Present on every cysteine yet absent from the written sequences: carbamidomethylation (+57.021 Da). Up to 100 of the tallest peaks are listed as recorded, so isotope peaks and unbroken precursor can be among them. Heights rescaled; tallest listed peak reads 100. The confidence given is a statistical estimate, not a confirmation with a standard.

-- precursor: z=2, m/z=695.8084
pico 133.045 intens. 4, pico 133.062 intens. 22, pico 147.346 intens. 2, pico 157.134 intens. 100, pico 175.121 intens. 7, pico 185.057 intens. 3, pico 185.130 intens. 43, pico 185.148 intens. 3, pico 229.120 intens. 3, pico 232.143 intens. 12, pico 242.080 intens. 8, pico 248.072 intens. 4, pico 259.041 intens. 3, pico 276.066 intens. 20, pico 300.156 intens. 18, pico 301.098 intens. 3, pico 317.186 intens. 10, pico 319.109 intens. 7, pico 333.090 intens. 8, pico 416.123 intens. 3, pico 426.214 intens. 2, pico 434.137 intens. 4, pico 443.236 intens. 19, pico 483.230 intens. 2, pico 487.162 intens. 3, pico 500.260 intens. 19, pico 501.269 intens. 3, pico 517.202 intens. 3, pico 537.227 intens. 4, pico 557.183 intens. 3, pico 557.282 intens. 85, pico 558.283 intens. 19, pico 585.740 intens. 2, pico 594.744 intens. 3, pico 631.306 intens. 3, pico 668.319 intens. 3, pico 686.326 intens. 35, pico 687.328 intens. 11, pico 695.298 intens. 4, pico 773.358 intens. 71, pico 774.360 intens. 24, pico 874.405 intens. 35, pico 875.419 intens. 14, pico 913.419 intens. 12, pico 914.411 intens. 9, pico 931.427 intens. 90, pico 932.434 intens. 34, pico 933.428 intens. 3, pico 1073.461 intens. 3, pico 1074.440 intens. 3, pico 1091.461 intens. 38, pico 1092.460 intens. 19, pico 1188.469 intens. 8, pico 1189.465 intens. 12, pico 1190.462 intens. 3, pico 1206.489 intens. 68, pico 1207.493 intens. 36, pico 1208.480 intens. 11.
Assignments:
* 157.13 = a2
* 931.43 = y10
* 557.28 = y6
* 773.36 = y8
* 1206.49 = y12
* 185.13 = b2
* 1091.46 = y11
* 1207.49 = y12 isotope
* 874.41 = y9
* 686.33 = y7
* 932.43 = y10 isotope
* 774.36 = y8 isotope
* 276.07 = internal DC
* 1092.46 = y11 isotope
* 500.26 = y5
* 558.28 = y6 isotope
* 443.24 = y4
* 300.16 = b3
* 1189.47 = y12-NH3
* 232.14 = y2
* 913.42 = y10-H2O
* 687.33 = y7 isotope
* 914.41 = y10-NH3
* 1188.47 = y12-H2O
* 333.09 = internal DCG
* 175.12 = y1
* 319.11 = internal CGT
* 248.07 = internal DC-CO
* 434.14 = internal DCGT
* 537.23 = y11-H2O(2+)
* 133.05 = imm(C(cam))
* 229.12 = internal ID
* 668.32 = y7-H2O
* 1074.44 = y11-NH3
* 1190.46 = y12-NH3 isotope
* 594.74 = y12-H2O(2+)
* 301.10 = internal CGT-H2O
* 426.21 = y4-NH3
* 483.23 = y5-NH3
Suggested sequence: AIDCGTSEGGPNGR
Confidence: very strong, 99%
Mods: only the fixed ones; Theoretical neutral mass: 1389.5943 Da; Precursor mass error: +5.7 ppm; Bond coverage: 11 of 13; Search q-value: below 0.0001; Order not fixed by the main ion series: A1-I2, P11-N12

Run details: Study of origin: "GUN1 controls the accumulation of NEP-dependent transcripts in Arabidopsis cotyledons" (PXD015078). Organism of origin: Arabidopsis thaliana. Experimental condition: strain: Col-0; genotype: wild type; material: seedlings (cotyledons); treatment: lincomycin; time: 6 days after sowing; extract: soluble protein fraction. For digestion, trypsin was used. The mass spectrometer was Q Exactive.